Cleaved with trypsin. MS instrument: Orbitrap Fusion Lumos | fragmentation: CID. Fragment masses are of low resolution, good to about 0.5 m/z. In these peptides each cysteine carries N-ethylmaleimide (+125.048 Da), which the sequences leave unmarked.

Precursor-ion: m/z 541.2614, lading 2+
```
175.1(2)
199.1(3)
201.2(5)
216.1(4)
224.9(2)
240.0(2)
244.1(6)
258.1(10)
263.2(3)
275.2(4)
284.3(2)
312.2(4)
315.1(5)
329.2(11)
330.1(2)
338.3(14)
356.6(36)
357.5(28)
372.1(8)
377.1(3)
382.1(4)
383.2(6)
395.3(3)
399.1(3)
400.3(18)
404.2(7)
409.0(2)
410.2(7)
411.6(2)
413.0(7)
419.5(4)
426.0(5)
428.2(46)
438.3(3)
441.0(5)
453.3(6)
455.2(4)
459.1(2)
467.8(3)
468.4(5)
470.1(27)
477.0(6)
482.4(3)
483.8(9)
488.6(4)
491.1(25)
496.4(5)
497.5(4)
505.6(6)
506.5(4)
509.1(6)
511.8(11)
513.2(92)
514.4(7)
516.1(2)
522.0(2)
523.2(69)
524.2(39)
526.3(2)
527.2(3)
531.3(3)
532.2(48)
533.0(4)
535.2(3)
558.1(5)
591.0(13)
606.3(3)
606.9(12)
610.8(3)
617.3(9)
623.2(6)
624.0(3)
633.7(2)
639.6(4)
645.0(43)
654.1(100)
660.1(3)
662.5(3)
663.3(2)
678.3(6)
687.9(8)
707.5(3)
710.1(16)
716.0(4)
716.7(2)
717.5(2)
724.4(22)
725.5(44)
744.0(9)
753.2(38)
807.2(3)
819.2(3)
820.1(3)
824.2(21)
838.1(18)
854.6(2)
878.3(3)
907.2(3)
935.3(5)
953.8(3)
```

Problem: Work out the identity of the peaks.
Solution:
mz,ion
491.1,y5
654.1,y6
753.2,y7
824.2,y8
329.2,b4
428.2,b5
591.0,b6
678.3,b7
878.3,b9
240.0,b3-18
660.1,b7-18
258.1,b3 or y3-17
532.2,prec-18^2

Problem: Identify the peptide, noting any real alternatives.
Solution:
  AGEAVYSEAGK, probability 99%

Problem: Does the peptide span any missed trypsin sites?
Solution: No.